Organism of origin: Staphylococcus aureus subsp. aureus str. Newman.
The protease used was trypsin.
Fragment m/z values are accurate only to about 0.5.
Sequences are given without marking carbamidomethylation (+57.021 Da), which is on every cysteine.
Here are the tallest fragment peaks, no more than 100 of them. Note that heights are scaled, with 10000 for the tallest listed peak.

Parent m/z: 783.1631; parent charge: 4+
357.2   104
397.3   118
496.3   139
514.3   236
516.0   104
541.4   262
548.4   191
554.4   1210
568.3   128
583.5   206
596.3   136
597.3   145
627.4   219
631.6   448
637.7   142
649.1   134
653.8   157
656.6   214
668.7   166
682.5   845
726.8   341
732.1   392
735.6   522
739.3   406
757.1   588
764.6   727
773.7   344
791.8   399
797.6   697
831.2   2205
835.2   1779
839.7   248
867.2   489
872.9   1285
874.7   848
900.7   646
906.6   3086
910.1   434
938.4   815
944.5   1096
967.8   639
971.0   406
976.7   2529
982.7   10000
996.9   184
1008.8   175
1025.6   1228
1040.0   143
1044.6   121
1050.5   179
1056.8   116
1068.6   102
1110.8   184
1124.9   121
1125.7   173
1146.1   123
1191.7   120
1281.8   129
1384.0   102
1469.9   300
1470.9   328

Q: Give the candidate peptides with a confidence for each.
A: ALDLTLLVNDKDASPTVTAFKPNTNDEVK [0.99]

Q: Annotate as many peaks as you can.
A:
  514.3 b5
  554.4 y15^3+
  583.5 y16^3+
  627.4 b6
  656.6 b12^2+
  732.1 y13^2+
  735.6 b14^2+
  764.6 y21^3+
  797.6 y22^3+
  831.2 y15^2+
  835.2 y23^3+
  839.7 b8
  872.9 y24^3+
  874.7 y16^2+
  906.6 y25^3+
  910.1 y17^2+
  938.4 y26-H2O^3+
  944.5 y26^3+
  967.8 y18^2+
  976.7 y27-H2O^3+
  982.7 y27^3+
  1469.9 b14
  1470.9 b14 M+1